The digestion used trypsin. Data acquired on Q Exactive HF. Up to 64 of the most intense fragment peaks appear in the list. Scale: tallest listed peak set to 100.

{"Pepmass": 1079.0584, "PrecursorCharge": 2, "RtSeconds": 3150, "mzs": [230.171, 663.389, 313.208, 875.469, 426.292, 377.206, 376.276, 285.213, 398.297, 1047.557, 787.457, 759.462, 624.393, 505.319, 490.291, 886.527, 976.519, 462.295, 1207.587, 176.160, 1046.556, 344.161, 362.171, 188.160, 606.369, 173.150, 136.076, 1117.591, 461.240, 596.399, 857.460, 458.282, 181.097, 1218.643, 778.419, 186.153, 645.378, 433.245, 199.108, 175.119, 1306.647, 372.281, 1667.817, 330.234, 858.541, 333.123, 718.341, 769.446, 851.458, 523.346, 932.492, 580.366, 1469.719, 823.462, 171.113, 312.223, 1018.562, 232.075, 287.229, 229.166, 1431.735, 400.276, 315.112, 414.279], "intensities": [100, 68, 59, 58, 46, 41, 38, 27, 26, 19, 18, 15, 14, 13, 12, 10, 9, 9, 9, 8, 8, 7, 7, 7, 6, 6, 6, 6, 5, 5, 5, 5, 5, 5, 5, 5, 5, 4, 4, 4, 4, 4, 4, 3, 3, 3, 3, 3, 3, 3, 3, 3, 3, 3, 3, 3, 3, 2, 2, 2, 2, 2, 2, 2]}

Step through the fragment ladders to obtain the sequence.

The precursor, m/z 1079.0584 with charge state 2+, has neutral mass 2156.102 Da.

The y-ion series, read from the C-terminus, with a start of 19.018 (water plus a proton):
y1 376.276: +357.258 = K(+229.16)
y2 505.319: +129.043 = E
y3 606.369: +101.050 = T
y4 663.389: +57.020 = G
y5 778.419: +115.030 = D
y6 875.469: +97.050 = P
y7 976.519: +101.050 = T
y8 1047.557: +71.038 = A
y9 1207.587: +160.030 = C(+57.02)
y10 1306.647: +99.060 = V
y11 1469.719: +163.072 = Y
y13 1667.817: +198.098 = maybe P + T; order not shown
Final y -> MH+: 489.29 = maybe L/I + M(+15.99), or P + Y, after taking off the terminal +229.16; order not shown

b-ion series, N-terminus onward, starting at 1.007 (a proton):
b1 377.206: +376.199 = M(+15.99) with the terminal +229.16
b2 490.291: +113.085 = L/I
b ion 851.458: +361.167 = a gap that this step does not resolve

Reading, N- to C-terminus: (tmt)-M(ox)L<gap 198.098>YVC(cam)ATPDGTEK(tmt) (unresolved stretches are given as masses). Mass does not tell L from I, so L stands for either.

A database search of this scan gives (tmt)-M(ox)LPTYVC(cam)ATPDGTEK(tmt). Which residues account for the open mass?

198.098 Da is PT, whose residues add up to 198.100.
Calculated mass 2156.090 Da; observed 2156.102 Da.

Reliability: high, 99%
Identified fragments:
230.171  intact tag
663.389  y4
875.469  y6
426.292  b2-CH4SO
377.206  b1
376.276  y1
1047.557  y8
787.457  b5-CH4SO
624.393  b4-CH4SO
505.319  y2
490.291  b2
886.527  b6-CH4SO
976.519  y7
462.295  a2
1207.587  y9
1046.556  b7-CH4SO
344.161  PTY-H2O internal
362.171  PTY internal
606.369  y3
136.076  imm Y
1117.591  b8-CH4SO
461.240  PTYV internal
857.460  y6-H2O
181.097  PT-H2O internal
1218.643  b9-CH4SO
778.419  y5
645.378  y4-H2O
199.108  PT internal
1306.647  y10
1667.817  y13
333.123  C(cam)AT internal
851.458  b5
523.346  b3-CH4SO
1469.719  y11
823.462  a5
171.113  PT-CO internal
232.075  C(cam)A internal
315.112  C(cam)AT-H2O internal